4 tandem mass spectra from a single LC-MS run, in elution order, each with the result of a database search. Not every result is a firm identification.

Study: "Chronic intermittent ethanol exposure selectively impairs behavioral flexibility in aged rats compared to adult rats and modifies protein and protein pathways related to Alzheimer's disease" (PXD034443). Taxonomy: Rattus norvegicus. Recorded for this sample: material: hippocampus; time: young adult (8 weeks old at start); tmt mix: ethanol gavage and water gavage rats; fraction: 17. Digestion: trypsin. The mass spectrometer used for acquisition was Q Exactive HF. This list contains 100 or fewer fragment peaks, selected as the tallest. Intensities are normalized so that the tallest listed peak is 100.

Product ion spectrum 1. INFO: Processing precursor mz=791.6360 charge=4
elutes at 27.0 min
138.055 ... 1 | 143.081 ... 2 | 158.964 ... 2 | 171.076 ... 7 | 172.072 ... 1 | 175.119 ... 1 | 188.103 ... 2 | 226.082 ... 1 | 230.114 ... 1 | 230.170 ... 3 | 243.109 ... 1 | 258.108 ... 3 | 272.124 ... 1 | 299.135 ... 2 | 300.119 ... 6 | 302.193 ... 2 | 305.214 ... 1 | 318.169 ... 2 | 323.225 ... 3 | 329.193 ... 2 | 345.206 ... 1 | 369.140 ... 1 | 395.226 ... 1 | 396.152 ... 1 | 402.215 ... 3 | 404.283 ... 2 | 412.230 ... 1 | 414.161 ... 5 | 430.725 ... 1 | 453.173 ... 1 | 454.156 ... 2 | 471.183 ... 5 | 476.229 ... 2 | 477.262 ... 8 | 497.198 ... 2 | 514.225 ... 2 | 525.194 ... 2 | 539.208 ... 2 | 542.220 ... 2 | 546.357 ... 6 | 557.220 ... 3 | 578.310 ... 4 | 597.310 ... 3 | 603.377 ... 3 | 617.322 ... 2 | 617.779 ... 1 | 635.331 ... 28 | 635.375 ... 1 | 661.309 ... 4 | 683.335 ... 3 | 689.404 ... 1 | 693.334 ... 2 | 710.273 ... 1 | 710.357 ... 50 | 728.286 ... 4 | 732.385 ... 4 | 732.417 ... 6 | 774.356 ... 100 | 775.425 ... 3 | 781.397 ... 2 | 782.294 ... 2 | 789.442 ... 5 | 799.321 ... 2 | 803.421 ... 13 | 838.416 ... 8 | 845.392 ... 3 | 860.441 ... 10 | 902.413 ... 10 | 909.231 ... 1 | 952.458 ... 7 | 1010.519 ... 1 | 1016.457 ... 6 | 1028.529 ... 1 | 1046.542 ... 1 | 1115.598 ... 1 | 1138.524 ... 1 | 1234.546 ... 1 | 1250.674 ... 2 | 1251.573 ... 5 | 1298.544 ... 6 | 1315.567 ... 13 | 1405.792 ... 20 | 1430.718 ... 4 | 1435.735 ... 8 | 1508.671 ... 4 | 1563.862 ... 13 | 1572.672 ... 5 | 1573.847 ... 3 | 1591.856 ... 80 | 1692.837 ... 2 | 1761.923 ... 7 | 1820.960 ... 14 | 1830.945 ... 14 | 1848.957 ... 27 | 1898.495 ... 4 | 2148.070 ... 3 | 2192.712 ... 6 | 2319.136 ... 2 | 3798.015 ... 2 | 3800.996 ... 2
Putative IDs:
#1 [TMTpro]-GDTGPAGP[Oxidation]K[TMTpro]GEP[Oxidation]GSP[Oxidation]GENGAP[Oxidation]GQM[Oxidation]GPR (confidence 75%)
Explained peaks:
143.081 → int GP[Oxidation]-CO
171.076 → int GP[Oxidation]
172.072 → int NG
175.119 → y(1)
243.109 → int NGA
258.108 → int P[Oxidation]GS
299.135 → int P[Oxidation]GQ
300.119 → int GEP[Oxidation]
305.214 → cleaved tag
329.193 → y(3)
412.230 → y(4)-CH4SO
414.161 → int P[Oxidation]GEN
471.183 → int P[Oxidation]GENG
476.229 → y(4)
477.262 → b(2)
542.220 → int P[Oxidation]GENGA
546.357 → int P[Oxidation]K[TMTpro]
557.220 → int P[Oxidation]GSP[Oxidation]GE
578.310 → b(3)
597.310 → y(6)-CH4SO
603.377 → int GP[Oxidation]K[TMTpro]
617.322 → b(4)-H2O
635.331 → b(4)
661.309 → y(6)
710.357 → y(7)-CH4SO
732.385 → b(5)
732.417 → int P[Oxidation]K[TMTpro]GE
774.356 → y(7)
775.425 → a(6)
781.397 → y(8)-CH4SO
803.421 → b(6)
838.416 → y(9)-CH4SO
845.392 → y(8)
860.441 → b(7)
902.413 → y(9)
952.458 → y(10)-CH4SO
1016.457 → y(10)
1138.524 → y(12)-CH4SO
1251.573 → y(13)-CH4SO
1298.544 → y(13)-NH3
1315.567 → y(13)
1405.792 → b(9)
1508.671 → y(16)-CH4SO
1563.862 → a(11)
1572.672 → y(16)
1573.847 → b(11)-H2O
1591.856 → b(11)
1761.923 → b(13)
1820.960 → a(14)
1830.945 → b(14)-H2O
1848.957 → b(14)
2148.070 → b(17)
2319.136 → b(19)

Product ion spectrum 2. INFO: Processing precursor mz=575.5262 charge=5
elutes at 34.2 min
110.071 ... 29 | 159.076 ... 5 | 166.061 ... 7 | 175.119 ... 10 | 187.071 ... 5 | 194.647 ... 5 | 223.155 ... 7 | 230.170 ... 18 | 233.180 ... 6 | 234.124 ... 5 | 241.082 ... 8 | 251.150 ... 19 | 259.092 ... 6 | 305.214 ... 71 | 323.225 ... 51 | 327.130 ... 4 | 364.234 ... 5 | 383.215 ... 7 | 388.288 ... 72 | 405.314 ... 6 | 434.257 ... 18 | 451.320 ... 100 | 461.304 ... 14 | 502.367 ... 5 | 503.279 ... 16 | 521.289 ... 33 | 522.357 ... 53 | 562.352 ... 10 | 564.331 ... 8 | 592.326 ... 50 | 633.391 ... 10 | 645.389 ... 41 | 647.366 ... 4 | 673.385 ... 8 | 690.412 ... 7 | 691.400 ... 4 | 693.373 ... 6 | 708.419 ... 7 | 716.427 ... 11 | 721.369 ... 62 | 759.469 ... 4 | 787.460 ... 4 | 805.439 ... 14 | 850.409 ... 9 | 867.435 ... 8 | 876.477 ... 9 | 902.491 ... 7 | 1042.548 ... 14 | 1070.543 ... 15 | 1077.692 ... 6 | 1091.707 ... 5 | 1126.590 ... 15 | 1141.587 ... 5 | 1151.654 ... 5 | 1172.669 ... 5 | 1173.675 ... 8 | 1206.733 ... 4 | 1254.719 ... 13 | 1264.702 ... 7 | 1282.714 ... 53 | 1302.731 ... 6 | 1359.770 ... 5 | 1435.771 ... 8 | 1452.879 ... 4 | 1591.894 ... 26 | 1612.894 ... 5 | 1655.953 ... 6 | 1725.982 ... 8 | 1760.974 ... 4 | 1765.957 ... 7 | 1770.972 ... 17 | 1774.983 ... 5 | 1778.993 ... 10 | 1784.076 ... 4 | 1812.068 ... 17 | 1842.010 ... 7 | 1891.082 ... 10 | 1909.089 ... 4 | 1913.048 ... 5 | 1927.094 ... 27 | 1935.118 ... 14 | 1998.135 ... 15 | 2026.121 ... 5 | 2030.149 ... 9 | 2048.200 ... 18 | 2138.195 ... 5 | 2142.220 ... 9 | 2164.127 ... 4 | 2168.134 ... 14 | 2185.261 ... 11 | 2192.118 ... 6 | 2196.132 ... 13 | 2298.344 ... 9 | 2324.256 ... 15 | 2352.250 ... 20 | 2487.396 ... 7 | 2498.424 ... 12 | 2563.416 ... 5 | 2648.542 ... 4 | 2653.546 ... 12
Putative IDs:
#1 [TMTpro]-ESAEEK[TMTpro]PK[TMTpro]DAAD[Dehydrated]GEAK[TMTpro] (confidence 50%)
#2 [TMTpro]-ESAEEK[TMTpro]PK[TMTpro]DAADGE[Dehydrated]AK[TMTpro] (confidence 35%)
Positional isomers that this scan does not fully resolve.
Explained peaks, assuming the first:
159.076 → int SA
187.071 → int DA
241.082 → int EE-H2O
259.092 → int EE
305.214 → cleaved tag
434.257 → b(1)
451.320 → y(1)
503.279 → b(2)-H2O
521.289 → b(2)
522.357 → y(2)
562.352 → int EK[TMTpro]
564.331 → a(3)
592.326 → b(3)
633.391 → y(3)-H2O
645.389 → int PK[TMTpro]D
690.412 → y(4)-H2O
691.400 → y(4)-NH3
693.373 → a(4)
708.419 → y(4)
716.427 → int PK[TMTpro]DA
721.369 → b(4)
787.460 → int PK[TMTpro]DAA
805.439 → y(5)
850.409 → b(5)
876.477 → y(6)
1077.692 → int K[TMTpro]PK[TMTpro]D
1091.707 → int EK[TMTpro]PK[TMTpro]
1254.719 → a(6)
1264.702 → b(6)-H2O
1282.714 → b(6)
1591.894 → y(10)
1784.076 → a(8)
1812.068 → b(8)
1909.089 → b(9)-H2O
1927.094 → b(9)
1998.135 → b(10)
2324.256 → a(14)
2352.250 → b(14)

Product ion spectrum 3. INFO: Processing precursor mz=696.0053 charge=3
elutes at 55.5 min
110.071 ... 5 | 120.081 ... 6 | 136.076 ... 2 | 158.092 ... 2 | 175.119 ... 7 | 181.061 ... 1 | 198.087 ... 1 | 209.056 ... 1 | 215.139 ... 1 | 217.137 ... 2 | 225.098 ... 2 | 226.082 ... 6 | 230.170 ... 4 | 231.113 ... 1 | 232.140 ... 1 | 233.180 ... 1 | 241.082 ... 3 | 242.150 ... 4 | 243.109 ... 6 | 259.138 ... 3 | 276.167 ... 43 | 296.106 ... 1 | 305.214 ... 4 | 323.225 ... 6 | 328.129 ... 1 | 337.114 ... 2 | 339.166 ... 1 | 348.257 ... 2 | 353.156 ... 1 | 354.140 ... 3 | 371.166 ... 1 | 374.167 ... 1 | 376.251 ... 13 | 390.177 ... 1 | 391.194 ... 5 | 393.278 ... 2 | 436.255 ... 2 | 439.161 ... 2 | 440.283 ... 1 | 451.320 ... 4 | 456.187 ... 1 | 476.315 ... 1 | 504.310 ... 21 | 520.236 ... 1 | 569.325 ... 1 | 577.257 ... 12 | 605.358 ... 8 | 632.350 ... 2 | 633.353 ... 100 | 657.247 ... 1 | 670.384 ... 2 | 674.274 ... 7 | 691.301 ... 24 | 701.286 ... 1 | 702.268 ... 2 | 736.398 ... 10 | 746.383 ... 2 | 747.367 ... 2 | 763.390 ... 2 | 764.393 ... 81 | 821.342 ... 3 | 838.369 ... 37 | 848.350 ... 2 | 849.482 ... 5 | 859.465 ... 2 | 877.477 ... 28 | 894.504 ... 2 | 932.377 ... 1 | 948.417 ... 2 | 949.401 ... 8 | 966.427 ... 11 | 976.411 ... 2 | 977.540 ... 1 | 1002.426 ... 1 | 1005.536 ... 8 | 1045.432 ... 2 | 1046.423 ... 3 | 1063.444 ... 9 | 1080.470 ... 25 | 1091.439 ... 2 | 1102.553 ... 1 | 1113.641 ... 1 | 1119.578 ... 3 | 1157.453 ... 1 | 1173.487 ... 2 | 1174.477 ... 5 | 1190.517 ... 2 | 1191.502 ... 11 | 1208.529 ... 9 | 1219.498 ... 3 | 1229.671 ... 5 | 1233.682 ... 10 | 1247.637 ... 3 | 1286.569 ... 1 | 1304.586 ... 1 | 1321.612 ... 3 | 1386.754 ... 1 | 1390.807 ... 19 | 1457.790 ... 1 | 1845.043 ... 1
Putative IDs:
#1 [TMTpro]-AQEMLQNQFNGEDTR picked at isotope +1 (confidence 99%)
Explained peaks:
120.081 → Imm-F
158.092 → y(1)-NH3
175.119 → y(1)
242.150 → int LQ
243.109 → int QN
259.138 → y(2)-NH3
276.167 → y(2)
305.214 → cleaved tag
348.257 → a(1)
371.166 → int QNQ
374.167 → y(3)-NH3
376.251 → b(1)
390.177 → int NQF
391.194 → y(3)
476.315 → a(2)
504.310 → b(2)
520.236 → y(4)
577.257 → y(5)
605.358 → a(3)
633.353 → b(3)
674.274 → y(6)-NH3
691.301 → y(6)
736.398 → a(4)
746.383 → b(4)-H2O
747.367 → b(4)-NH3
764.393 → b(4)
821.342 → y(7)-NH3
838.369 → y(7)
849.482 → a(5)
859.465 → b(5)-H2O
877.477 → b(5)
948.417 → y(8)-H2O
949.401 → y(8)-NH3
966.427 → y(8)
977.540 → a(6)
1005.536 → b(6)
1063.444 → y(9)-NH3
1080.470 → y(9)
1102.553 → b(7)-NH3
1119.578 → b(7)
1190.517 → y(10)-H2O
1191.502 → y(10)-NH3
1208.529 → y(10)
1247.637 → b(8)
1304.586 → y(11)-NH3
1321.612 → y(11)

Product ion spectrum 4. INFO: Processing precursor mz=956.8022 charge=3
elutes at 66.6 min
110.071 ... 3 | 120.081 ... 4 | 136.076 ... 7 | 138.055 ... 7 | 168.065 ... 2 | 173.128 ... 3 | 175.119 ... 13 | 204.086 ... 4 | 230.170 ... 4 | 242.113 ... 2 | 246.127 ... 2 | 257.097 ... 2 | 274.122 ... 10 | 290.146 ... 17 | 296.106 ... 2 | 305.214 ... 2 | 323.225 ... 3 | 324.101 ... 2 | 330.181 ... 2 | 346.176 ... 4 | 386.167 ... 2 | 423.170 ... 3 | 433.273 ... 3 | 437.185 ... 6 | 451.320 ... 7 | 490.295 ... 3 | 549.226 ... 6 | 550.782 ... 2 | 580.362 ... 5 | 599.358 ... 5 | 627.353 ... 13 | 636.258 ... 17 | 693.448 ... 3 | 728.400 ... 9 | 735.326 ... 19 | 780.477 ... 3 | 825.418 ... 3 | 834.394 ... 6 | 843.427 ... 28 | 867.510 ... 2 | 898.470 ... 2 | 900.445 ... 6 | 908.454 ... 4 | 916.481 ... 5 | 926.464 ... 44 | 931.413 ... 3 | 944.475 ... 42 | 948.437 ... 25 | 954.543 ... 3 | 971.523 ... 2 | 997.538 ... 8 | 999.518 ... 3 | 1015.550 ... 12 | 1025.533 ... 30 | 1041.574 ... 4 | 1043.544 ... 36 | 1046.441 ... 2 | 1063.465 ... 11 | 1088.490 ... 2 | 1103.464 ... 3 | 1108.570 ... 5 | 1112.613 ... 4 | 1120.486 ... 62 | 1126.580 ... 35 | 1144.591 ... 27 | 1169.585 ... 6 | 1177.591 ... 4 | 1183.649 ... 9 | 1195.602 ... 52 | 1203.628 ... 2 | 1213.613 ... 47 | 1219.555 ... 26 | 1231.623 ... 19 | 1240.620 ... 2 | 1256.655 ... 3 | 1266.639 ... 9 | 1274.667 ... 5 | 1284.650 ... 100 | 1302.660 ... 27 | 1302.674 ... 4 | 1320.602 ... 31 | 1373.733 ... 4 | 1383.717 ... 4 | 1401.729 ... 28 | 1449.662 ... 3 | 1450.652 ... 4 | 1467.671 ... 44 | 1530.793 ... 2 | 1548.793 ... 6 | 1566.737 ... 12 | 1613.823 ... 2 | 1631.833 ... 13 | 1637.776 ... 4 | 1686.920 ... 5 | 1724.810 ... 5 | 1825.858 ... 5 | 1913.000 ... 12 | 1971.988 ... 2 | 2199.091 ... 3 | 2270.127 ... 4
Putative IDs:
#1 [TMTpro]-QGHTDTVTSAVFTVGDNVVSGSDDR (confidence 99%)
Explained peaks:
110.071 → Imm-H
120.081 → Imm-F
175.119 → y(1)
290.146 → y(2)
305.214 → cleaved tag
386.167 → int VGDN
433.273 → b(1)
490.295 → b(2)
549.226 → y(5)
599.358 → a(3)
627.353 → b(3)
636.258 → y(6)
728.400 → b(4)
735.326 → y(7)
834.394 → y(8)
843.427 → b(5)
916.481 → a(6)
926.464 → b(6)-H2O
931.413 → y(9)-NH3
944.475 → b(6)
948.437 → y(9)
1015.550 → a(7)
1025.533 → b(7)-H2O
1043.544 → b(7)
1046.441 → y(10)-NH3
1063.465 → y(10)
1103.464 → y(11)-NH3
1108.570 → b(19)-NH3++
1120.486 → y(11)
1126.580 → b(8)-H2O
1144.591 → b(8)
1203.628 → a(9)
1213.613 → b(9)-H2O
1219.555 → y(12)
1231.623 → b(9)
1274.667 → a(10)
1284.650 → b(10)-H2O
1302.660 → b(10)
1320.602 → y(13)
1373.733 → a(11)
1383.717 → b(11)-H2O
1401.729 → b(11)
1449.662 → y(14)-H2O
1450.652 → y(14)-NH3
1467.671 → y(14)
1530.793 → b(12)-H2O
1548.793 → b(12)
1566.737 → y(15)
1631.833 → b(13)-H2O
1637.776 → y(16)
1724.810 → y(17)
1825.858 → y(18)